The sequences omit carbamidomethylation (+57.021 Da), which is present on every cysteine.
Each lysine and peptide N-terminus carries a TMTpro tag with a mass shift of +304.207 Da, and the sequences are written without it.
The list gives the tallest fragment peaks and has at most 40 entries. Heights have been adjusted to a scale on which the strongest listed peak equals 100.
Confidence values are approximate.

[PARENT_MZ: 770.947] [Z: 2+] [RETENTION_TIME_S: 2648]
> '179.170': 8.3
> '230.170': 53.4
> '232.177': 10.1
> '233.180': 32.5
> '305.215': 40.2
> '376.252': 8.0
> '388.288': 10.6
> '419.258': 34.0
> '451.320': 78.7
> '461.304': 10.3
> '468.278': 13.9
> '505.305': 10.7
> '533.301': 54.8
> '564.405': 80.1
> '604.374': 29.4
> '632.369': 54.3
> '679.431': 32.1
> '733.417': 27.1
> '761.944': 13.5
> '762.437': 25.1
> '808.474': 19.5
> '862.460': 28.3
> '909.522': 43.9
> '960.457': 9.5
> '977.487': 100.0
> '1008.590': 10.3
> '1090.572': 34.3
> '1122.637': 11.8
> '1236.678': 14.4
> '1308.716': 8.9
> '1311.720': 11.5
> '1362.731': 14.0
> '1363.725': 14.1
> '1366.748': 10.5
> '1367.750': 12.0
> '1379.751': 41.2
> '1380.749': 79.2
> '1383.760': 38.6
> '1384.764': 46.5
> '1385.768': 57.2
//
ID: NNVTEDIK, 99%
Modified residues: only the fixed ones; Chemical formula: C54[13C]14H115N13[15N]4O22; Monoisotopic mass: 1539.8754 Da; Share of listed intensity explained: 60%; Bonds covered: 7 of 7; Species: Homo sapiens; Neutral mass: 1539.879 Da; Order not shown by the fragments: none
Peak annotations: 305.215 is cleaved tag; 419.258 is b1; 451.320 is y1; 505.305 is a2; 533.301 is b2; 564.405 is y2; 604.374 is a3; 632.369 is b3; 679.431 is y3; 733.417 is b4; 761.944 is parent-18^2+; 762.437 is parent-17^2+; 808.474 is y4; 862.460 is b5; 909.522 is y5; 960.457 is b6-17; 977.487 is b6; 1008.590 is y6; 1090.572 is b7; 1122.637 is y7

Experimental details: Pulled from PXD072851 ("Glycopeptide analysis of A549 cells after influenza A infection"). Sample details: organism: Homo sapiens; influenza A virus; strain: A549; material: cells; fraction: F13. The enzyme used for digestion was trypsin. Fragmentation was done with HCD.